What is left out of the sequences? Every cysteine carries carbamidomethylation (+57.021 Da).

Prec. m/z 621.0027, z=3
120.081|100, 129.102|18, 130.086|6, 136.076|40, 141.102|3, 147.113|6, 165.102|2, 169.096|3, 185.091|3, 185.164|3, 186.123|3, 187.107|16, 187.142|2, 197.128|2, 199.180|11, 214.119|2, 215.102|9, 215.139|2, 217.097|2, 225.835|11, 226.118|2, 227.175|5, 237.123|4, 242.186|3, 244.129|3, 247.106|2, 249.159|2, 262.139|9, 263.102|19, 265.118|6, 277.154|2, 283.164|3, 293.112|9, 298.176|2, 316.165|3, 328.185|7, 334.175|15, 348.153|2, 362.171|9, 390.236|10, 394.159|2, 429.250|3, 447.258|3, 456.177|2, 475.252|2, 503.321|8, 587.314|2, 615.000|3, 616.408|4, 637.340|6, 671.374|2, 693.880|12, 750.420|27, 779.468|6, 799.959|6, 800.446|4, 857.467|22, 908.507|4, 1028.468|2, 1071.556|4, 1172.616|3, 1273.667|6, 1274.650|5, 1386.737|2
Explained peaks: 147.11 y1, 262.14 y2, 390.24 y3, 503.32 y4, 616.41 y5, 779.47 y6, 908.51 y7, 1071.56 y8, 1172.62 y9, 1273.67 y10, 637.34 y10 2+, 1386.74 y11, 693.88 y11 2+, 750.42 y12 2+, 799.96 y13 2+, 857.47 y14 2+, 263.10 b2, 362.17 b3, 475.25 b4, 800.45 b13 2+, 129.10 y1-H2O, 130.09 y1-NH3, 244.13 y2-H2O, 187.11 y3-NH3 2+, 671.37 b6-H2O, 334.18 a3, 447.26 a4, 615.00 p-H2O 3+, 187.14 int. LT-CO, 197.13 int. LT-H2O, 199.18 int. LL-CO, 215.10 int. N(+0.98)V, 215.14 int. LT, 227.18 int. LL, 237.12 int. TY-CO, 242.19 int. IK, 247.11 int. TY-H2O, 249.16 int. YI-CO, 265.12 int. TY, 277.15 int. YI, 293.11 int. YE, 328.19 int. N(+0.98)VL, 394.16 int. TYE, 456.18 int. YEY, 120.08 immonium F, 136.08 immonium Y
What it could be: {"FN(+0.98)VLLTTYEYIIKDK": "high, 99%"}
Formula: C89H137N17O26; Monoisotopic mass: 1859.9921 Da; Precursor error: -3.1 ppm

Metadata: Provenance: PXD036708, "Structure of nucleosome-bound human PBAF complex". Taxon: Homo sapiens. Conditions of this sample: strain: Expi293F; material: purified recombinant PBAF complex bound to acetylated nucleosome; treatment: DSS cross-linking with ADP-BeF3. Proteins were cut into peptides with trypsin. Data were collected with HCD fragmentation on Q Exactive.